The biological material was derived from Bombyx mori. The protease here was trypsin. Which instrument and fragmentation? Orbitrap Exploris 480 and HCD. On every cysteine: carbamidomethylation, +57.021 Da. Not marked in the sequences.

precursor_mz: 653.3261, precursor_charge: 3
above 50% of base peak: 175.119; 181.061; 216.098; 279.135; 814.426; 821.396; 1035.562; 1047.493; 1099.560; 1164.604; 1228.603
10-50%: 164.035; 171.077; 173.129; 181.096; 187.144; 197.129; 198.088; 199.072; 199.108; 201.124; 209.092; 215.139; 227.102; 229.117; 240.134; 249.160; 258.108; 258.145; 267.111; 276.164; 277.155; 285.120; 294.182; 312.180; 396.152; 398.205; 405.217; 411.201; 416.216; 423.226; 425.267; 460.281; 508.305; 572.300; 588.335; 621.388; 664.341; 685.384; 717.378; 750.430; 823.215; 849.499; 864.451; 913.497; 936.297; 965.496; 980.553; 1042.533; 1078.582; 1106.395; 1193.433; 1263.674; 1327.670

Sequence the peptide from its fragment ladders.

The precursor ion at m/z 653.3261 carries charge 3+, so its neutral mass is 1956.956 Da.

y series | from C-terminus | start H2O + H+ (19.018):
y1 175.119: +156.101 = R
y2 312.180: +137.061 = H
y3 425.267: +113.087 = L/I
y4 572.300: +147.033 = M(+15.99)
y5 685.384: +113.084 = L/I
y6 814.426: +129.042 = E
y7 913.497: +99.071 = V
y8 1042.533: +129.036 = E
y9 1099.560: +57.027 = G
y10 1228.603: +129.043 = E
y11 1327.670: +99.067 = V
MH+ exceeds the last y ion by 630.29, corresponding to a gap of unknown composition

So far the sequence reads [630.29]VEGEVELM[Oxidation]LHR, with masses in place of the unread parts. Mass does not tell L from I, so L stands for either.

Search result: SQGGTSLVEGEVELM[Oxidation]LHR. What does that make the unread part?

630.29 Da is SQGGTSL, whose residues add up to 630.297.
Peptide mass: 1956.957 Da (calculated).

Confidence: 99%
Labelled peaks: 175.119 y1, 198.088 b2-H2O, 199.072 b2-NH3, 216.098 b2, 312.180 y2, 425.267 y3, 508.305 y4-CH4SO, 572.300 y4, 621.388 y5-CH4SO, 664.341 y11²⁺, 685.384 y5, 750.430 y6-CH4SO, 814.426 y6, 849.499 y7-CH4SO, 913.497 y7, 1035.562 y9-CH4SO, 1042.533 y8, 1099.560 y9, 1164.604 y10-CH4SO, 1228.603 y10, 1263.674 y11-CH4SO, 1327.670 y11
Likely interfering peptide: EPLTFEQALEK, charge 2, m/z 652.84; its peaks: 227.102 b2, 460.281 y4, 588.335 y5, 717.378 y6, 864.451 y7, 965.496 y8, 1078.582 y9